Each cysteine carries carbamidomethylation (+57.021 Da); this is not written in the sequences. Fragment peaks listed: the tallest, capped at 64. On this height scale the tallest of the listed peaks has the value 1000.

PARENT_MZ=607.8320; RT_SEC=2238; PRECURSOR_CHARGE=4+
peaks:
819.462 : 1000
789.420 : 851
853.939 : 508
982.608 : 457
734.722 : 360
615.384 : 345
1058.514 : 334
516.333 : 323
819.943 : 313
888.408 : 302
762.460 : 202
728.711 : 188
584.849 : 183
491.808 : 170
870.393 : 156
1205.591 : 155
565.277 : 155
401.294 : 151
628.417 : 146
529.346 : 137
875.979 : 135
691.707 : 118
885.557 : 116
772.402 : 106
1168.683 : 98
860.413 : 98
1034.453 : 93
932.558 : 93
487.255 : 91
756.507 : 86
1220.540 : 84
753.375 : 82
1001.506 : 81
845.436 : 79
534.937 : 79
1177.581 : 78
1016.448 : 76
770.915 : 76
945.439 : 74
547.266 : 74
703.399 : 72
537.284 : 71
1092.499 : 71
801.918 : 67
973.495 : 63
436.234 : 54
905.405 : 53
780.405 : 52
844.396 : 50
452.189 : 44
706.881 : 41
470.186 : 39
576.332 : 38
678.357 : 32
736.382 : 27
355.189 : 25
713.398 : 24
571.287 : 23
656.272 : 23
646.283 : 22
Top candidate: LIEGAGHLPQEDWPEKVVAALR (confident)
PTMs: none; Elemental formula: C110H174N30O32; Precursor error: +3.2 ppm; Share of listed intensity explained: 26%; Order not shown by the fragments: G4-H7, L8-P9, E11-D12, V18-R22
Marked peaks: {"int PQED": 470.186, "y9(2+)": 491.808, "y5": 529.346, "y10-NH3(2+)": 576.332, "y10(2+)": 584.849, "y6": 628.417, "int PQEDW": 656.272, "b7": 678.357, "y19(3+)": 691.707, "y12(2+)": 706.881, "y20(3+)": 734.722, "y7": 756.507, "y13(2+)": 770.915, "y21(3+)": 772.402, "y15(2+)": 875.979, "y8": 885.557, "y9": 982.608, "y10": 1168.683}
Apparently also in the isolation window: LEGDRESTLGFVDLLR (3+), giving b5 571.287, y5 615.384, b8 888.408, y8 932.558, b10 1058.514, b11 1205.591

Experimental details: This sample is of Arabidopsis thaliana origin. Digestion enzyme: trypsin. What were the spectra measured on? Q Exactive.